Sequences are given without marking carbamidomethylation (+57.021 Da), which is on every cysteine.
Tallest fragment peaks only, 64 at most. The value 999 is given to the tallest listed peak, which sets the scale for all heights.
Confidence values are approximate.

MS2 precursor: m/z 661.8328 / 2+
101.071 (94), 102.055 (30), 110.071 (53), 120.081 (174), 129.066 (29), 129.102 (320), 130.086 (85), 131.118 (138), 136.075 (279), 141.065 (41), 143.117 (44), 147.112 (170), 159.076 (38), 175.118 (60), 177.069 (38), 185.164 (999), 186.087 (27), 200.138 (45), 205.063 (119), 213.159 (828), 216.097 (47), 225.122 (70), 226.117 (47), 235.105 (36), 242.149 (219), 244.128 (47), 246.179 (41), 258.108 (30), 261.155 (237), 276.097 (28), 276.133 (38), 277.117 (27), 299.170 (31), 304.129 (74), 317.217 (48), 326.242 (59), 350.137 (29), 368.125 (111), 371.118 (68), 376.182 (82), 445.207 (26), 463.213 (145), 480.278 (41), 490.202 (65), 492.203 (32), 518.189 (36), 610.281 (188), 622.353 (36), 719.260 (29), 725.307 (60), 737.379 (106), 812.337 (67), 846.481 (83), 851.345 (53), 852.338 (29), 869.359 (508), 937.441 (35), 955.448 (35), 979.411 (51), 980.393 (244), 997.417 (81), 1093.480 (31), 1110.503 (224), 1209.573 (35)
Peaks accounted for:
| m/z | ion |
|---|---|
| 147.112 | y1 +K |
| 261.155 | y2 +N |
| 376.182 | y3 +D |
| 463.213 | y4 +S |
| 610.281 | y5 +F |
| 725.307 | y6 +D |
| 812.337 | y7 +S |
| 869.359 | y8 +G |
| 997.417 | y9 +Q |
| 1110.503 | y10 +L |
| 1209.573 | y11 +V |
| 213.159 | b2 +IV |
| 326.242 | b3 +L |
| 129.102 | y1-H2O |
| 130.086 | y1-NH3 |
| 244.128 | y2-NH3 |
| 851.345 | y8-H2O |
| 852.338 | y8-NH3 |
| 979.411 | y9-H2O |
| 980.393 | y9-NH3 |
| 490.202 | y9-H2O++ |
| 1093.480 | y10-NH3 |
| 185.164 | a2 |
| 186.087 | internal QG |
| 235.105 | internal FS |
| 242.149 | internal LQ |
| 299.170 | internal LQG |
| 101.071 | immonium Q |
| 120.081 | immonium F |
Suggested sequence: IVLQGSDFSDNK
Probability: 0.99
PTMs: none; Explained intensity: 72%; Protein: Clathrin heavy chain (CHC, B7G4Y3); Position in protein: 1007-1018; Observed mass: 1321.651 Da; Order not fixed by the main ion series: none

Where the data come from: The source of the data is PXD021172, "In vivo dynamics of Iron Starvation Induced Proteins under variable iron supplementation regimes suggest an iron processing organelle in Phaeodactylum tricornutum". The specimen is from Phaeodactylum tricornutum. Conditions of this sample: material: cells. Proteins were subjected to digestion with trypsin. Which instrument? Q Exactive Plus.